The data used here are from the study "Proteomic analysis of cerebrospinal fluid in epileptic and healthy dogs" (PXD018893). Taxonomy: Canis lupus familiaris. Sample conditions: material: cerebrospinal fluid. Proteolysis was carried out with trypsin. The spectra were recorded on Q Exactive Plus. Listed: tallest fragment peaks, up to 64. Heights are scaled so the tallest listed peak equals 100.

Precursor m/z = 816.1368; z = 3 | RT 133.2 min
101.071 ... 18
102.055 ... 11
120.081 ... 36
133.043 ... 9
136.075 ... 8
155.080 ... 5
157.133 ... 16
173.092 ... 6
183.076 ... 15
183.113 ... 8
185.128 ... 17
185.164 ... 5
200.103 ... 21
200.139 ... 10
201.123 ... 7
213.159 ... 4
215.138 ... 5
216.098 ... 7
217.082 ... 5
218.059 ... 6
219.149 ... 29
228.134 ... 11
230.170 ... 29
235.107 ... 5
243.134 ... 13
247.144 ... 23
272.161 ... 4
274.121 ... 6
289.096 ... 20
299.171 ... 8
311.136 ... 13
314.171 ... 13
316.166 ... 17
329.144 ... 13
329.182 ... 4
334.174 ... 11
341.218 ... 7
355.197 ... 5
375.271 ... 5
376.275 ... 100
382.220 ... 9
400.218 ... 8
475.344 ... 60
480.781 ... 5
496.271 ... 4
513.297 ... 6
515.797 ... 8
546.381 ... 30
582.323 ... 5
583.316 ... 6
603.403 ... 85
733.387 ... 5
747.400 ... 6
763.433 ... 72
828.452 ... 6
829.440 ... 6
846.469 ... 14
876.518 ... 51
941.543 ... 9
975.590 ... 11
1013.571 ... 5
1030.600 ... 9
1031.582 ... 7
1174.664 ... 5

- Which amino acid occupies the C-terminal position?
  K = lysine.

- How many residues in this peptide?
  It contains 21 residues.

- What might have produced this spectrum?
  VFSLATNLIAIEAQVLC[Carbamidomethyl]GAVK[TMT6plex]
Probability correct: 0.99

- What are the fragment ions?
  101.071 = Q immonium, 102.055 = E immonium, 120.081 = F immonium, 133.043 = C(cam) immonium, 155.080 = AT-H2O internal, 157.133 = LA-CO internal, 173.092 = AT internal, 183.113 = SL-H2O internal, 185.128 = LA internal, 185.164 = VL-CO internal, 200.103 = AQ internal, 200.139 = NL-CO internal, 201.123 = SL internal, 213.159 = VL internal, 215.138 = IE-CO internal, 216.098 = TN internal, 218.059 = C[Carbamidomethyl]G internal, 219.149 = a2, 228.134 = NL internal, 230.170 = cleaved tag, 235.107 = FS internal, 243.134 = IE internal, 247.144 = b2, 272.161 = SLA internal, 274.121 = LC[Carbamidomethyl] internal, 289.096 = C[Carbamidomethyl]GA internal, 299.171 = AQV internal, 311.136 = EAQ-H2O internal, 314.171 = AIE internal, 316.166 = b3-H2O, 329.144 = EAQ internal, 329.182 = TNL internal, 334.174 = b3, 341.218 = NLI internal, 376.275 = y1, 382.220 = y5^2, 400.218 = LATN internal, 475.344 = y2, 546.381 = y3, 603.403 = y4, 733.387 = b7, 763.433 = y5, 828.452 = b8-H2O, 829.440 = b8-NH3, 846.469 = b8, 876.518 = y6, 941.543 = b9-H2O, 975.590 = y7, 1013.571 = b10-NH3, 1030.600 = b10

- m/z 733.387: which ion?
  The ion observed at m/z 733.387 is b7. It represents the first 7 residues (VFSLATN), charge 1+.

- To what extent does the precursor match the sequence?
  The calculated value is m/z 816.1362, and the resulting error is +0.7 ppm.

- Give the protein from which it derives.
  Complement C3 (C3, A0A8C0NYP3), residues 1135 to 1155.